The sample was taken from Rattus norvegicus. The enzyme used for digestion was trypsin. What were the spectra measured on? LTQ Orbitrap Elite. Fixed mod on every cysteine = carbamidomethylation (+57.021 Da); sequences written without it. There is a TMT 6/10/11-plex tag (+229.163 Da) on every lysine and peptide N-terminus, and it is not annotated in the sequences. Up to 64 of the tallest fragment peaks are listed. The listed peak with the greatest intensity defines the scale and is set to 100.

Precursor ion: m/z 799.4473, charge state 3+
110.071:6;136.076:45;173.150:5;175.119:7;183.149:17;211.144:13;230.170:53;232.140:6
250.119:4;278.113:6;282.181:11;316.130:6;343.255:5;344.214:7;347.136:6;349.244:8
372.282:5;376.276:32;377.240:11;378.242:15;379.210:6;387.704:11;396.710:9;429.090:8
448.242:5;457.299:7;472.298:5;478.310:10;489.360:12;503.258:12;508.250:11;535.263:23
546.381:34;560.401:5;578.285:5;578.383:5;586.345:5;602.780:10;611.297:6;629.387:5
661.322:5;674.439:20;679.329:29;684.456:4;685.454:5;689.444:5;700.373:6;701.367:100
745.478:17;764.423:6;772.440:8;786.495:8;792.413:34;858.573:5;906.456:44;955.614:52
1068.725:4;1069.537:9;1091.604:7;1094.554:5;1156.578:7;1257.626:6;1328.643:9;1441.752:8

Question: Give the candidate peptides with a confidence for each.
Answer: STCTINYSTALPLAQGIK
Confidence: 0.99
Also possible: none

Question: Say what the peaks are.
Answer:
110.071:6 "n/a";136.076:45 "immonium Y";173.150:5 "n/a";175.119:7 "n/a";183.149:17 "int. LP-CO";211.144:13 "int. LP";230.170:53 "intact tag";232.140:6 "n/a"
250.119:4 "int. NY-CO";278.113:6 "int. NY";282.181:11 "int. ALP";316.130:6 "n/a";343.255:5 "n/a";344.214:7 "n/a";347.136:6 "n/a";349.244:8 "n/a"
372.282:5 "n/a";376.276:32 "y1";377.240:11 "n/a";378.242:15 "n/a";379.210:6 "n/a";387.704:11 "n/a";396.710:9 "n/a";429.090:8 "n/a"
448.242:5 "n/a";457.299:7 "n/a";472.298:5 "n/a";478.310:10 "y7++";489.360:12 "y2";503.258:12 "n/a";508.250:11 "n/a";535.263:23 "n/a"
546.381:34 "y3";560.401:5 "n/a";578.285:5 "b3";578.383:5 "n/a";586.345:5 "n/a";602.780:10 "n/a";611.297:6 "n/a";629.387:5 "n/a"
661.322:5 "b4-H2O";674.439:20 "y4";679.329:29 "b4";684.456:4 "n/a";685.454:5 "n/a";689.444:5 "n/a";700.373:6 "n/a";701.367:100 "n/a"
745.478:17 "y5";764.423:6 "a5";772.440:8 "n/a";786.495:8 "n/a";792.413:34 "b5";858.573:5 "n/a";906.456:44 "b6";955.614:52 "y7"
1068.725:4 "n/a";1069.537:9 "n/a";1091.604:7 "n/a";1094.554:5 "n/a";1156.578:7 "n/a";1257.626:6 "n/a";1328.643:9 "b10";1441.752:8 "n/a"

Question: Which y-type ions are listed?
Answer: y1, y2, y3, y4, y5 and y7.